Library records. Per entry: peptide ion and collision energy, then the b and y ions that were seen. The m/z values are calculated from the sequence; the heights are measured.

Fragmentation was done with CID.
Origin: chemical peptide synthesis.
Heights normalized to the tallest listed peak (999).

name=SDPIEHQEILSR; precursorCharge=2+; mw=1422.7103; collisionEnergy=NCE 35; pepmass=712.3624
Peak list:
• 203.0663  1 b_2
• 262.1510  8 y_2
• 300.1190  10 b_3
• 340.1559  17 b_6++
• 373.2138  1 y_6++
• 375.2350  21 y_3
• 413.2031  8 b_4
• 441.7432  18 y_7++
• 468.7065  1 b_8++
• 488.3191  30 y_4
• 506.2645  20 y_8++
• 525.2485  1 b_9++
• 542.2457  25 b_5
• 562.8066  12 y_9++
• 611.3329  999 y_10++
• 617.3617  31 y_5
• 625.3066  1 b_11++
• 668.8464  14 y_11++
• 679.3046  19 b_6
• 745.4203  57 y_6
• 807.3632  13 b_7
• 882.4792  130 y_7
• 936.4058  18 b_8
• 1011.5218  98 y_8
• 1049.4899  19 b_9
• 1124.6058  10 y_9
• 1162.5739  15 b_10
• 1221.6586  6 y_10
• 1249.6060  4 b_11
• 1336.6855  1 y_11
$$$$

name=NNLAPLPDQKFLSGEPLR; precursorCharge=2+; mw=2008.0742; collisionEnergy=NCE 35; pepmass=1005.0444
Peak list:
• 342.1772  113 b_3
• 385.2558  84 y_3
• 413.2143  74 b_4
• 510.2671  16 b_5
• 514.2984  22 y_4
• 546.2958  30 b_10++
• 571.3198  66 y_5
• 587.8326  34 y_10++
• 623.3511  27 b_6
• 645.3461  37 y_11++
• 658.3519  118 y_6
• 676.3721  21 b_12++
• 693.8724  281 y_12++
• 719.8881  20 b_13++
• 720.4039  43 b_7
• 748.3988  45 b_14++
• 750.4145  52 y_13++
• 771.4359  62 y_7
• 798.9409  716 y_14++
• 812.9201  48 b_15++
• 834.4594  334 y_15++
• 835.4308  55 b_8
• 861.4465  42 b_16++
• 891.0015  193 y_16++
• 917.9885  87 b_17++
• 918.5043  165 y_8
• 948.0229  181 y_17++
• 963.4894  272 b_9
• 1046.5994  110 y_9
• 1091.5844  40 b_10
• 1174.6578  340 y_10
• 1238.6528  38 b_11
• 1289.6848  23 y_11
• 1351.7368  53 b_12
• 1386.7375  617 y_12
• 1438.7689  20 b_13
• 1495.7904  17 b_14
• 1499.8217  54 y_13
• 1596.8744  999 y_14
• 1624.8330  64 b_15
• 1667.9115  128 y_15
• 1721.8857  8 b_16
• 1834.9697  46 b_17
$$$$

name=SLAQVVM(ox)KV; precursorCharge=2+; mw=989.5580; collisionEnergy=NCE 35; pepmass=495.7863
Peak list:
• 201.1234  131 b_2
• 246.1812  105 y_2
• 272.1605  73 b_3
• 296.1804  19 y_5++
• 360.2097  45 y_6++
• 393.2166  136 y_3
• 395.7282  149 y_7++
• 400.2191  97 b_4
• 437.2468  999 b_8++
• 452.2702  89 y_8++
• 499.2875  7 b_5
• 591.3535  106 y_5
• 598.3559  92 b_6
• 719.4120  89 y_6
• 745.3913  185 b_7
• 790.4492  219 y_7
• 873.4863  374 b_8
• 903.5332  4 y_8
$$$$

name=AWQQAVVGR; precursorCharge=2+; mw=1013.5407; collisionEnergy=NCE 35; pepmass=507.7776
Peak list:
• 175.1190  48 y_1
• 232.1404  680 y_2
• 251.1608  2 y_5++
• 258.1237  584 b_2
• 315.1901  24 y_6++
• 331.2088  793 y_3
• 379.2194  638 y_7++
• 386.1823  253 b_3
• 430.2773  608 y_4
• 472.2591  77 y_8++
• 501.3144  408 y_5
• 514.2408  23 b_4
• 585.2780  436 b_5
• 629.3729  763 y_6
• 684.3464  468 b_6
• 757.4315  999 y_7
• 783.4148  611 b_7
• 840.4363  73 b_8
$$$$

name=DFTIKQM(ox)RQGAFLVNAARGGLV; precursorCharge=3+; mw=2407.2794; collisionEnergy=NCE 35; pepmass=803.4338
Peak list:
• 231.1703  3 y_2
• 263.1026  35 b_2
• 286.6794  1 y_6++
• 288.1918  3 y_3
• 303.1683  1 b_5++
• 322.1979  3 y_7++
• 345.2133  19 y_4
• 364.1503  143 b_3
• 367.1976  3 b_6++
• 379.2194  9 y_8++
• 477.2344  42 b_4
• 485.2956  9 y_10++
• 501.3144  55 y_5
• 518.7659  25 b_8++
• 572.3515  142 y_6
• 582.7952  33 b_9++
• 594.3484  7 y_12++
• 605.3293  38 b_5
• 611.3058  40 b_10++
• 643.3886  163 y_7
• 646.8244  69 b_11++
• 720.3586  147 b_12++
• 733.3879  63 b_6
• 757.4315  615 y_8
• 764.9390  999 y_15++
• 776.9007  351 b_13++
• 826.4349  169 b_14++
• 838.4567  163 y_16++
• 856.4999  538 y_9
• 880.4233  24 b_7
• 883.4564  106 b_15++
• 902.4860  508 y_17++
• 918.9749  81 b_16++
• 954.4935  38 b_17++
• 966.5334  519 y_18++
• 969.5840  279 y_10
• 1023.0755  159 y_19++
• 1032.5441  75 b_18++
• 1036.5244  18 b_8
• 1073.5994  112 y_20++
• 1089.5654  110 b_20++
• 1116.6523  163 y_11
• 1146.1075  114 b_21++
• 1147.1335  60 y_21++
• 1164.5830  13 b_9
• 1187.6896  34 y_12
• 1221.6045  7 b_10
• 1244.7109  61 y_13
• 1292.6416  18 b_11
• 1372.7695  14 y_14
• 1439.7100  6 b_12
• 1552.7941  6 b_13
$$$$

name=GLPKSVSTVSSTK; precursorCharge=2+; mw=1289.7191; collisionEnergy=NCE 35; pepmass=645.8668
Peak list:
• 248.1605  6 y_2
• 268.1656  3 b_3
• 335.1925  10 y_3
• 335.2001  10 b_7++
• 355.1900  1 y_7++
• 385.7240  2 b_8++
• 396.2605  5 b_4
• 422.2245  28 y_4
• 435.2582  2 b_9++
• 448.2402  2 y_9++
• 478.7742  2 b_10++
• 483.2926  13 b_5
• 512.2877  26 y_10++
• 521.2930  11 y_5
• 522.2902  4 b_11++
• 560.8140  999 y_11++
• 572.8140  5 b_12++
• 582.3610  24 b_6
• 617.3561  14 y_12++
• 622.3406  24 y_6
• 669.3930  4 b_7
• 709.3727  80 y_7
• 770.4407  6 b_8
• 808.4411  60 y_8
• 869.5091  11 b_9
• 895.4731  271 y_9
• 956.5411  11 b_10
• 1023.5681  26 y_10
• 1043.5731  5 b_11
• 1120.6208  39 y_11
• 1144.6208  8 b_12
$$$$

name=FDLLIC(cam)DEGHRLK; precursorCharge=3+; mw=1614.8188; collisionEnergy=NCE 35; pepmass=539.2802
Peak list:
• 260.1969  16 y_2
• 263.1026  455 b_2
• 277.1821  12 y_4++
• 305.6928  21 y_5++
• 370.2141  135 y_6++
• 376.1867  306 b_3
• 416.2980  4 y_3
• 427.7276  16 y_7++
• 489.2708  233 b_4
• 507.7429  477 y_8++
• 553.3569  4 y_4
• 602.3548  58 b_5
• 678.8219  999 b_11++
• 735.3639  856 b_12++
• 739.4210  35 y_6
• 762.3855  4 b_6
• 854.4479  14 y_7
• 877.4124  21 b_7
• 1014.4785  5 y_8
• 1063.4764  3 b_9
$$$$

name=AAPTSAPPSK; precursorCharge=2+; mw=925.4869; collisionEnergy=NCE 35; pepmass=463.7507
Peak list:
• 143.0815  6 b_2
• 147.1128  1 y_1
• 234.1448  1 y_2
• 240.1343  2 b_3
• 250.1474  1 y_5++
• 331.1976  2 y_3
• 341.1819  6 b_4
• 344.1872  1 y_7++
• 392.7136  999 y_8++
• 428.2140  88 b_5
• 428.2322  88 y_9++
• 428.2504  88 y_4
• 499.2511  70 b_6
• 499.2875  70 y_5
• 586.3195  13 y_6
• 596.3038  3 b_7
• 687.3672  7 y_7
• 693.3566  1 b_8
• 780.3887  2 b_9
• 784.4199  38 y_8
$$$$

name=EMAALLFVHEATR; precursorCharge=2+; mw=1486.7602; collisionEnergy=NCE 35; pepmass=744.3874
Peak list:
• 261.0904  24 b_2
• 276.1666  23 y_2
• 332.1275  39 b_3
• 347.2037  78 y_3
• 356.6905  43 y_6++
• 403.1646  70 b_4
• 430.2247  21 y_7++
• 476.2463  176 y_4
• 486.7667  47 y_8++
• 516.2487  121 b_5
• 543.3087  64 y_9++
• 571.2892  10 b_10++
• 578.8273  180 y_10++
• 606.8077  2 b_11++
• 613.3052  534 y_5
• 614.3458  390 y_11++
• 629.3327  105 b_6
• 657.3315  9 b_12++
• 679.8661  118 y_12++
• 712.3737  494 y_6
• 776.4011  86 b_7
• 859.4421  999 y_7
• 875.4695  82 b_8
• 972.5261  719 y_8
• 1012.5284  101 b_9
• 1085.6102  221 y_9
• 1141.5710  81 b_10
• 1156.6473  77 y_10
• 1212.6082  36 b_11
• 1227.6844  52 y_11
• 1313.6559  34 b_12
• 1358.7250  25 y_12
$$$$

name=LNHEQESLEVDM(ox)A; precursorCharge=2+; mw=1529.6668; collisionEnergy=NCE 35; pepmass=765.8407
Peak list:
• 228.1343  6 b_2
• 237.0903  97 y_2
• 352.1173  337 y_3
• 365.1932  30 b_3
• 376.1721  3 b_6++
• 451.1857  248 y_4
• 476.2302  25 b_8++
• 494.2358  317 b_4
• 540.7515  50 b_9++
• 580.2283  245 y_5
• 590.2856  36 b_10++
• 622.2944  127 b_5
• 647.7991  316 b_11++
• 652.2772  19 y_11++
• 693.3124  176 y_6
• 709.2986  32 y_12++
• 721.3168  931 b_12++
• 751.3369  284 b_6
• 780.3444  116 y_7
• 838.3690  147 b_7
• 909.3870  79 y_8
• 951.4531  595 b_8
• 1037.4456  43 y_9
• 1080.4956  784 b_9
• 1166.4882  17 y_10
• 1179.5641  999 b_10
• 1294.5909  297 b_11
• 1303.5471  12 y_11
$$$$

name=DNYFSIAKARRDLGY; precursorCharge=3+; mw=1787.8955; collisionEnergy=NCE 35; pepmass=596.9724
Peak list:
• 182.0812  13 y_1
• 230.0771  158 b_2
• 239.1026  5 y_2
• 312.1610  5 y_5++
• 352.1867  7 y_3
• 390.2116  4 y_6++
• 393.1405  98 b_3
• 467.2137  6 y_4
• 470.2322  3 b_8++
• 489.7776  29 y_8++
• 505.7507  15 b_9++
• 540.2089  26 b_4
• 583.8013  6 b_10++
• 623.3148  8 y_5
• 627.2409  12 b_5
• 661.8518  13 b_11++
• 719.3653  62 b_12++
• 740.3250  8 b_6
• 779.4158  18 y_6
• 780.4201  999 y_13++
• 804.4181  127 b_14++
• 811.3621  9 b_7
• 837.4415  27 y_14++
• 850.4530  12 y_7
• 939.4570  1 b_8
• 978.5479  1 y_8
• 1010.4942  7 b_9
• 1049.5851  1 y_9
• 1166.5953  1 b_10
• 1322.6964  1 b_11
$$$$

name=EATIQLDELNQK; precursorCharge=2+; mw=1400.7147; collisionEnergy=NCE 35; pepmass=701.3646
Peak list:
• 201.0870  5 b_2
• 275.1714  55 y_2
• 302.1347  84 b_3
• 373.6876  1 y_6++
• 389.2143  520 y_3
• 415.2187  103 b_4
• 430.2296  3 y_7++
• 494.2589  99 y_8++
• 502.2984  227 y_4
• 543.2773  100 b_5
• 550.8010  112 y_9++
• 601.3248  212 y_10++
• 631.3409  241 y_5
• 636.8433  13 y_11++
• 656.3614  137 b_6
• 746.3679  857 y_6
• 771.3883  70 b_7
• 859.4520  876 y_7
• 900.4309  51 b_8
• 987.5106  999 y_8
• 1013.5150  150 b_9
• 1100.5946  127 y_9
• 1127.5579  45 b_10
• 1201.6423  60 y_10
• 1255.6165  57 b_11
$$$$

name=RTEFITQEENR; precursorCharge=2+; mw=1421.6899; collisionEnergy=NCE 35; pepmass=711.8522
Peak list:
• 258.1561  44 b_2
• 289.1619  530 y_2
• 324.1792  6 b_5++
• 338.1565  13 y_5++
• 374.7030  4 b_6++
• 387.1987  169 b_3
• 418.2045  220 y_3
• 534.2671  82 b_4
• 547.2471  48 y_4
• 583.2778  15 y_9++
• 633.8017  4 y_10++
• 647.3511  287 b_5
• 675.3057  64 y_5
• 748.3988  117 b_6
• 776.3533  135 y_6
• 876.4574  161 b_7
• 889.4374  80 y_7
• 1005.5000  486 b_8
• 1036.5059  536 y_8
• 1134.5426  999 b_9
• 1165.5483  117 y_9
• 1248.5854  239 b_10
• 1266.5961  322 y_10
$$$$